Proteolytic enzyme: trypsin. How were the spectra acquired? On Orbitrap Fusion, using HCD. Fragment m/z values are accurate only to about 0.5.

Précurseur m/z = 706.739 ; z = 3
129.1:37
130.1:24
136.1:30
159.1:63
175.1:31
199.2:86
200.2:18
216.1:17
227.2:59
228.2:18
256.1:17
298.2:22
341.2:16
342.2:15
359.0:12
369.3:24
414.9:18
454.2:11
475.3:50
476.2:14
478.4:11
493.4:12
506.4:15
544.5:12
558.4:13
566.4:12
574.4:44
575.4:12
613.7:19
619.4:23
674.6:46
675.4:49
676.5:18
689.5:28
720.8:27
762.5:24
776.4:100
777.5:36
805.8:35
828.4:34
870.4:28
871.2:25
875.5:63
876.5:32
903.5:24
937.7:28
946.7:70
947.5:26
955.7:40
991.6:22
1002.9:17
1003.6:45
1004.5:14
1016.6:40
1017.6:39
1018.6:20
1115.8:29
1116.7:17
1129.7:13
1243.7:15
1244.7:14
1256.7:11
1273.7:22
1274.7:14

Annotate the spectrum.
y1 +R: 175.1
y4 +GNE: 475.3
y5 +V: 574.4
y6 +T: 675.4
y7 +T: 776.4
y8 +V: 875.5
y9 +Q: 1003.6
y12 +GNV: 1273.7
y14^2+ +HL: 762.5
y18^2+: 946.7
b2 +IL: 227.2
b3 +A: 298.2
b4 +A: 369.3
b10: 1016.6
b11 +V: 1115.8
b11^2+: 558.4
b12 +Q: 1243.7
y18-H2O^2+: 937.7
a2: 199.2
y4 M+1: 476.2
y5 M+1: 575.4
y6 M+1: 676.5
y7 M+1: 777.5
y8 M+1: 876.5
y9 M+1: 1004.5
b11 M+1: 1116.7
b12 M+1: 1244.7
y12 M+1: 1274.7

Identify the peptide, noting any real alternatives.
ILAAILHLGNVQVTTVGNER (confident, 99%)

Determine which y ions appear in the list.
y1, y4, y5, y6, y7, y8, y9, y12, y14 and y18.

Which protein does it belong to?
Unconventional myosin-Va (Myo5c, E9Q1F5), residues 326 to 345.

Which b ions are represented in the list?
b2, b3, b4, b10, b11 and b12.

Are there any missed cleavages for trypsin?
None present.